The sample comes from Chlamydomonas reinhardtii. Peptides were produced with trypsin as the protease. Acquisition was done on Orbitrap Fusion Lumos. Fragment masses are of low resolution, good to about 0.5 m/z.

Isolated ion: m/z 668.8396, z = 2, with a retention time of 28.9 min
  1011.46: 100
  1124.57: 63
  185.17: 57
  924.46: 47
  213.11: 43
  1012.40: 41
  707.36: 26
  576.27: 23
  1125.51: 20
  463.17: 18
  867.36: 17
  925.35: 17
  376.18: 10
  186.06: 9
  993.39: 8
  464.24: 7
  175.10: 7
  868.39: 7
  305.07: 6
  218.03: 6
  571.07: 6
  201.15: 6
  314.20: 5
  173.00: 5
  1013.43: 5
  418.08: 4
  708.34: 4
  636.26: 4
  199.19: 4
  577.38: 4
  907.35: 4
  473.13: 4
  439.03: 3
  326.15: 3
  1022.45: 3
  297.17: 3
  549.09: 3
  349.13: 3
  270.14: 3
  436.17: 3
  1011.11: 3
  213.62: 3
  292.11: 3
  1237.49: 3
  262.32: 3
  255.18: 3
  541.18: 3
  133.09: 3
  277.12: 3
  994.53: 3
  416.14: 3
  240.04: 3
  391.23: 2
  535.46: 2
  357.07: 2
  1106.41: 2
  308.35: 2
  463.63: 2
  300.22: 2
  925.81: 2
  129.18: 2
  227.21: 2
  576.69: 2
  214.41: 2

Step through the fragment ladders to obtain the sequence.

Precursor m/z 668.8396, charge 2+, neutral mass 1335.665 Da.

Starting from water plus a proton (19.018), the y series reads from the C-terminus:
y1 175.10: +156.08 = R
y(n) 376.18: +201.08 = a gap that may be N + S (this step gives no order)
y(n) 463.17: +86.99 = S
y(n) 576.27: +113.10 = L/I
y(n) 707.36: +131.09 = M
y(n) 867.36: +160.00 = C(+57.02)
y(n) 924.46: +57.10 = G
y(n) 1011.46: +87.00 = S
y(n) 1124.57: +113.11 = L/I
From: last y ion; to: whole peptide (MH+); difference: 212.10 = a gap that may be D + P, or L/I + V (this step gives no order)

For the b series, read from the N-terminus and start from a proton (1.007):
b2 213.11: +212.10 = a gap that may be D + P, or L/I + V (this step gives no order)
b3 326.15: +113.04 = L/I

Sequence with mass gaps: [212.10]LSGC(+57.02)MLS[201.08]R. Any L could be I.

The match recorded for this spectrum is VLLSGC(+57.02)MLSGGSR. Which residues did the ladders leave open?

212.10 = VL (calculated 212.152)
201.08 = GGS (calculated 201.075)
Whole peptide: calculated 1335.664 Da, measured 1335.665.

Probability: 99%
Annotated peaks: 1011.46 is y10; 1124.57 is y11; 185.17 is a2; 924.46 is y9; 213.11 is b2; 1012.40 is y10 iso1; 707.36 is y7; 576.27 is y6; 1125.51 is y11 iso1; 463.17 is y5; 867.36 is y8; 925.35 is y9 iso1; 376.18 is y4; 993.39 is y10-18; 175.10 is y1; 868.39 is y8 iso1; 708.34 is y7 iso1; 907.35 is y9-17; 326.15 is b3; 994.53 is y10-18 iso1; 1106.41 is y11-18; 308.35 is b3-18